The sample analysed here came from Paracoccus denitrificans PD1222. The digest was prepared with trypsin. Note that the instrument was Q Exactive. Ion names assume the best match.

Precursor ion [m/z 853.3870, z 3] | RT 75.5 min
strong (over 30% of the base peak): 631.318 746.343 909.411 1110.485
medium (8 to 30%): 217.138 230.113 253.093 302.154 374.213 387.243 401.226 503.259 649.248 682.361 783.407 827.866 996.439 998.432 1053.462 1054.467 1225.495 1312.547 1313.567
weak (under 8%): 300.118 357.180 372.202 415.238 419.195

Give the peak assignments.
374.213 is y3, 503.259 is y4, 631.318 is y6, 746.343 is y7, 909.411 is y8, 996.439 is y9, 1053.462 is y10, 1110.485 is y11, 1312.547 is y13, 302.154 is b3, 415.238 is b4, 682.361 is b7-NH3, 783.407 is b8-NH3, 217.138 is a2, 387.243 is a4, 300.118 is int PDS, 649.248 is int PDSFSD, 1054.467 is y10 isotope

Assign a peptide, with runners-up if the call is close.
IMGIVNATPDSFSDGGSYDGAEQAR - 99%

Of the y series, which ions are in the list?
y3, y4, y6, y7, y8, y9, y10, y11 and y13.